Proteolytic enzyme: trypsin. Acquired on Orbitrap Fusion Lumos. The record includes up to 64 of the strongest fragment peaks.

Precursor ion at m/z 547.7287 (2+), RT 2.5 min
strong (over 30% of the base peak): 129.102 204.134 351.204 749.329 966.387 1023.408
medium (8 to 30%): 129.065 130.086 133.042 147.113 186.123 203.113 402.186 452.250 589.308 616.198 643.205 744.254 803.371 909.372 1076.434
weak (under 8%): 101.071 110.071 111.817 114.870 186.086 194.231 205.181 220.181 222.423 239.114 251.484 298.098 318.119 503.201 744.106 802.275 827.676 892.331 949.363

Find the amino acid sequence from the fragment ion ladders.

In neutral form, the 2+ precursor at m/z 547.7287 has a mass of 1093.443 Da.

The y series is read from the C-terminus and starts from water plus a proton (19.018):
y1 147.113: +128.095 = K
y2 204.134: +57.021 = G
y3 351.204: +147.070 = F
y4 452.250: +101.046 = T
y5 589.308: +137.058 = H
y6 749.329: +160.021 = C(+57.02)
y7 909.372: +160.043 = C(+57.02)
y8 966.387: +57.015 = G
y9 1023.408: +57.021 = G
Gap from the last y ion to MH+: 71.04 = A

b series (read from the N-terminus; start 1.007, a proton):
b? 129.065: +128.058 = a gap that may be Q, or A + G (this step gives no order)
b? 186.086: +57.021 = G
b? 643.205: +457.119 = a gap, not read here
b? 744.254: +101.049 = T
Subtract the last b ion from the whole peptide (MH+, less water): 332.19 = a gap, not read here

The peptide in the match is AGGC[+57.0215]C[+57.0215]HTFGK, at 1093.443 Da by calculation.

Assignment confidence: high, 99%
Assignments: 1023.408 = y9 | 966.387 = y8 | 204.134 = y2 | 351.204 = y3 | 749.329 = y6 | 129.102 = y1-H2O | 147.113 = y1 | 452.250 = y4 | 909.372 = y7 | 589.308 = y5 | 129.065 = b2 | 130.086 = y1-NH3 | 133.042 = immonium C(cam) | 186.123 = y2-H2O | 643.205 = b6 | 744.254 = b7 | 298.098 = int C[+57.0215]H | 503.201 = y9-H2O 2+ | 892.331 = y7-NH3 | 186.086 = b3 | 239.114 = int HT | 949.363 = y8-NH3 | 101.071 = a2 | 110.071 = immonium H